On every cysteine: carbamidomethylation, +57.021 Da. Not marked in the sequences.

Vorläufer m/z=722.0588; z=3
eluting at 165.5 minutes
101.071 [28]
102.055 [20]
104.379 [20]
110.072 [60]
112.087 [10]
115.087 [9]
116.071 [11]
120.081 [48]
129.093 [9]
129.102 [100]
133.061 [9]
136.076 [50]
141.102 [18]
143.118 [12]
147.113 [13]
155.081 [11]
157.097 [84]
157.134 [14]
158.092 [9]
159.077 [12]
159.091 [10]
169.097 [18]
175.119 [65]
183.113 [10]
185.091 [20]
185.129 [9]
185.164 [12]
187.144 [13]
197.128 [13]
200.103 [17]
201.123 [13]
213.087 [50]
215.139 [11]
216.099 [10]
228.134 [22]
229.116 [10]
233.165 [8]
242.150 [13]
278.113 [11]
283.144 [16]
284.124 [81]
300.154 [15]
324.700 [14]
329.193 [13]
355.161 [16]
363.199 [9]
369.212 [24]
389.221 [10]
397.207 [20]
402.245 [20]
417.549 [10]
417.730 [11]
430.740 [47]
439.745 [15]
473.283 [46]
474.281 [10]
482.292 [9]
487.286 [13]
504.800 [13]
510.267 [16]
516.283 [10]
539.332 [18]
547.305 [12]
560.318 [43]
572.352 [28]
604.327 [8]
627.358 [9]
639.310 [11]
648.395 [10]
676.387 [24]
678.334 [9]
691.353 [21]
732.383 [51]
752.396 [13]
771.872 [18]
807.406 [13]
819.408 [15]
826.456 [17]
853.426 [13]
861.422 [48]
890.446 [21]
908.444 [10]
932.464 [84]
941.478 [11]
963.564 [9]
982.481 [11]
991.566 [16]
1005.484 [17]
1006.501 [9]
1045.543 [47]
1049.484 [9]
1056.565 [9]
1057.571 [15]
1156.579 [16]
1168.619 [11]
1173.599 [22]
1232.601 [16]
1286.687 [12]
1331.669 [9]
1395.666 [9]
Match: ATRPLHTTLQLAECVAGAVR
Confidence: high
Modifications: only the fixed ones | Calculated mass: 2163.1583 Da | Error: -1.7 ppm | Protein match: Ribosomal RNA small subunit methyltransferase H (rsmH, Q7WFR5) | Species: Bordetella bronchiseptica
Explained peaks: 101.071 is Imm-Q; 102.055 is Imm-E; 110.072 is Imm-H; 112.087 is Imm-R-NH3; 155.081 is b2-H2O; 158.092 is y1-NH3; 175.119 is y1; 200.103 is internal AGA; 329.193 is b3; 389.221 is b7++; 402.245 is y4; 430.740 is b8-H2O++; 439.745 is b8++; 473.283 is y5; 487.286 is b9-H2O++; 539.332 is b5; 560.318 is b10++; 572.352 is y6; 648.395 is a6; 676.387 is b6; 732.383 is y7; 861.422 is y8; 932.464 is y9; 991.566 is b9; 1045.543 is y10; 1156.579 is y11-NH3; 1173.599 is y11; 1286.687 is y12
Further peaks fit a co-eluting peptide: GVAPDAIFYGGLDAQSGPM(ox)KR, charge 3, m/z 722.69; its peaks: 157.097 is b2; 228.134 is b3; 547.305 is y4; 604.327 is y5; 691.353 is y6; 819.408 is y7; 890.446 is y8; 1232.601 is y12; 1395.666 is y13

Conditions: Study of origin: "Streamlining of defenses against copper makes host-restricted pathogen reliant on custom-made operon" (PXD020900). Sample source (organism): Bordetella bronchiseptica. Experimental condition: material: cells; medium: Stainer-Scholte medium. Proteolysis: trypsin. Instrument = Q Exactive.